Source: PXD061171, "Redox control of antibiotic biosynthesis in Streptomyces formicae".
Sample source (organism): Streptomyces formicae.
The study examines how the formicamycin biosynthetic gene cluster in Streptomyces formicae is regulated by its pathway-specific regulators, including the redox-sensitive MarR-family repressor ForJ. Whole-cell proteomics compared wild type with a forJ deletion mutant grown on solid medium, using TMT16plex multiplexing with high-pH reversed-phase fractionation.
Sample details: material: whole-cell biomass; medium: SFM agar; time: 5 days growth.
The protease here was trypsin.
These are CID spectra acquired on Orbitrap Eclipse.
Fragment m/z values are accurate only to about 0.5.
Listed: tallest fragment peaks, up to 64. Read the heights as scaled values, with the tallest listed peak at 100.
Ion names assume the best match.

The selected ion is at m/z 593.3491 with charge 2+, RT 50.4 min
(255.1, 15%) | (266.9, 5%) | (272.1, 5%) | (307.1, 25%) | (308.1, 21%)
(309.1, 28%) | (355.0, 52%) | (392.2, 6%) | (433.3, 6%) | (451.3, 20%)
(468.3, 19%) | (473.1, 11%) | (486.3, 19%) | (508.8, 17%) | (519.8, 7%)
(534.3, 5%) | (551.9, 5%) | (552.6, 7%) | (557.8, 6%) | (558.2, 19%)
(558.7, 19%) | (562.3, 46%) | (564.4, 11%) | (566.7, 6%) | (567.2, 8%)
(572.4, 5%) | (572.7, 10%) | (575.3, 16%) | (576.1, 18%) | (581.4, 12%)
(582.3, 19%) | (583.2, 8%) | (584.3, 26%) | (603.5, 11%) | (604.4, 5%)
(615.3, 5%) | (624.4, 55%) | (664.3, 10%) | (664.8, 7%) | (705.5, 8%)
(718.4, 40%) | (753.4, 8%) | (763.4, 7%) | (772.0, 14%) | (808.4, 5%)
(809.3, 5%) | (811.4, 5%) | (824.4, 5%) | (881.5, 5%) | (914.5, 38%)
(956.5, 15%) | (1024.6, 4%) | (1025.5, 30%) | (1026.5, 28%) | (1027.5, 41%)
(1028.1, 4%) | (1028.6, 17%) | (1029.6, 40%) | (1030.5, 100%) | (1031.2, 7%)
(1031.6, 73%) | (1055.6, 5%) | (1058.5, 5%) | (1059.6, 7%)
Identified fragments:
* 272.1 = y(2) +PR
* 468.3 = y(4) +PV
* 624.4 = y(6) +GV
* 753.4 = y(7) +E
* 824.4 = y(8) +A
* 433.3 = b(2) +(tmtpro)-GA
* 562.3 = b(3) +E
* 718.4 = b(5) +GV
* 914.5 = b(7) +PV
* 255.1 = y(2)-17
* 451.3 = y(4)-17
* 534.3 = a(3)
* 584.3 = precursor-18(2+)
Best match: (tmtpro)-GAEGVPVPR (near certain)
Formula: C46[13C]7H89N13[15N]2O15 | Explained intensity: 26% | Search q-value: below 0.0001 | Observed mass: 1184.684 Da | Residues the ladder does not order: G4-V5, P6-V7, P8-R9